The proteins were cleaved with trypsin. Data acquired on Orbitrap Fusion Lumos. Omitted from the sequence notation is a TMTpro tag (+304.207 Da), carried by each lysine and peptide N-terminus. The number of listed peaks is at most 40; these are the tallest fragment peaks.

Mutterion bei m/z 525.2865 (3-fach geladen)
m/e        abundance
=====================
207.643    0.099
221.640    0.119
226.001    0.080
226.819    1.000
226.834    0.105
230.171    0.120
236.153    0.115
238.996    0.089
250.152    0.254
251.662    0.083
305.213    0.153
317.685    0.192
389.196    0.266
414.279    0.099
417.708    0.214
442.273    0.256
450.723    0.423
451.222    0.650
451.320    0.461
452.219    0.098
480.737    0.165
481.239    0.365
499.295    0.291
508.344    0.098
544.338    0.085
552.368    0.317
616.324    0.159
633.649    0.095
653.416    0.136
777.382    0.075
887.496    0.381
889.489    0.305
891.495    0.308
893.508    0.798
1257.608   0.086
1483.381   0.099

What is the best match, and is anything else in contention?
1) HGYDGSTTK (confidence 0.99)

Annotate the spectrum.
451.32 y1, 552.37 y2, 653.42 y3, 442.27 b1, 221.64 b1^2, 499.30 b2, 250.15 b2^2, 777.38 b4, 389.20 b4^2, 417.71 b5^2, 452.22 b6-H2O^2, 414.28 a1, 305.21 tag ion

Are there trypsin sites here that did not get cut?
Missed cleavages: none.

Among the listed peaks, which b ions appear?
b1, b2, b4 and b5.

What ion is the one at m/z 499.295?
You are looking at b2 at m/z 499.295, which corresponds to the first 2 residues (HG), charge 1+.